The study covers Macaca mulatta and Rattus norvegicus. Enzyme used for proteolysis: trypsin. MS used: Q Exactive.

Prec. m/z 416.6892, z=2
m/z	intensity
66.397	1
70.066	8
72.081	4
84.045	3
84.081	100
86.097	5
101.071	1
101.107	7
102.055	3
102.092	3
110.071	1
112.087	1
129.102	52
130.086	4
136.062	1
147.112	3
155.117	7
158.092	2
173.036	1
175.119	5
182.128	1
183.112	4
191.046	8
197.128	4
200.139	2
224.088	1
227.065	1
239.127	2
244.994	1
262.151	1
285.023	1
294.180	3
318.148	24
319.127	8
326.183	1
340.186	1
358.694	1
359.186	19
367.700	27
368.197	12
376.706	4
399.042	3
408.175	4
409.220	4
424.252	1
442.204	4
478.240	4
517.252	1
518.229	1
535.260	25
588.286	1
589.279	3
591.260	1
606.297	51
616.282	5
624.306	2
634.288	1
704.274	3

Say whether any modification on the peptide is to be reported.
Yes, phosphorylation on S4.

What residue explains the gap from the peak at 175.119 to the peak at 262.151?
The residue matching the gap of 87.032 is serine (S), residue mass 87.032.

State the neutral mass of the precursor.
The expression (m/z − 1.00728) × 2 evaluates to 831.364 Da.

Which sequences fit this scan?
KAGS(ph)FSR
Confidence in the match: near certain
Alternatives: none close

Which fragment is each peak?
84.081 immonium K-NH3, 101.107 a_1, 112.087 immonium R-NH3, 158.092 y_1-NH3, 175.119 y_1, 182.128 b_2-H2O, 183.112 b_2-NH3, 200.139 b_2, 262.151 y_2, 326.183 b_4-H3PO4, 367.700 precursor-H3PO4(2+), 408.175 precursor-NH3(2+), 409.220 y_3, 478.240 y_4-H3PO4, 535.260 y_5-H3PO4, 606.297 y_6-H3PO4, 704.274 y_6